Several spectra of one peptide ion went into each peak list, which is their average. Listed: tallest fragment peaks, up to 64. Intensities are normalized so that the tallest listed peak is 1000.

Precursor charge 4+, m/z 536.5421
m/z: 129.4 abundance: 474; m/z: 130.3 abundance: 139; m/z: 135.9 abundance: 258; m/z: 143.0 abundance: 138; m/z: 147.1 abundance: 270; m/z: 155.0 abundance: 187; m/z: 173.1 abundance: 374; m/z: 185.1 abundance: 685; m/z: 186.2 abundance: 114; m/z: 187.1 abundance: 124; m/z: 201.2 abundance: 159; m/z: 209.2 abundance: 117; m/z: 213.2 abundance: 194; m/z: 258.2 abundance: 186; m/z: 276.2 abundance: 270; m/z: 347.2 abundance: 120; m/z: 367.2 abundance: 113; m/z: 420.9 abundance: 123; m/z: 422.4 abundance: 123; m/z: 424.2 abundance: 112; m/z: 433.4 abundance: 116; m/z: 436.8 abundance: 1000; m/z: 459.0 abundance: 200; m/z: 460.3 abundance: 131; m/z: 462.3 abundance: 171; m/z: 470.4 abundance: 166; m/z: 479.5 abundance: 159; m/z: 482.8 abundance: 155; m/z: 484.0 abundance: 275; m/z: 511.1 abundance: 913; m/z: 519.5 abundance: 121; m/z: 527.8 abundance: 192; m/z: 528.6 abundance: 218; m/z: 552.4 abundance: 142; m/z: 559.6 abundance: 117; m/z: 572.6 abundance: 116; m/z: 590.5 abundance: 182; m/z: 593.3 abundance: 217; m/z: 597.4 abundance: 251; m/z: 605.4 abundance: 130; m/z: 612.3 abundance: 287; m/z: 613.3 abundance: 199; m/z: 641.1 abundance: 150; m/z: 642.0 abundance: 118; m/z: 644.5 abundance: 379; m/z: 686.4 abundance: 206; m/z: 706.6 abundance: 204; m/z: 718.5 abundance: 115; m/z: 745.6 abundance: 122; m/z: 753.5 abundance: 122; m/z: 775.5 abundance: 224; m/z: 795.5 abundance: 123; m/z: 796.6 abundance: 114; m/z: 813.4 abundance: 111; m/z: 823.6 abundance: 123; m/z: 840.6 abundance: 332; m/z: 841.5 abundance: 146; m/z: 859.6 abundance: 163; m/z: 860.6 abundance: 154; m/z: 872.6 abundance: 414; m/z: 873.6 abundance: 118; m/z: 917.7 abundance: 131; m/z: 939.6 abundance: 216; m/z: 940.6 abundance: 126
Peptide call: VIPGPGDKPMIVVSYKGEEK, 99%
Chemical formula: C97H159N23O29S
Intensity explained: 27%
Bond coverage: 10 of 19
Marked peaks: 147.1 y1, 185.1 a2, 213.2 b2, 258.2 y2-H2O, 276.2 y2, 367.2 b4, 420.9 y7²⁺, 462.3 y4, 470.4 y8²⁺, 590.5 y5, 644.5 y18³⁺, 753.5 y6, 840.6 y15²⁺ or y7, 917.7 y17²⁺, 939.6 y8, 940.6 y8 isotope

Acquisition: Sampled organism(s): Zea mays. Fragmented using HCD. Expect fragment mass errors of up to 0.5 m/z.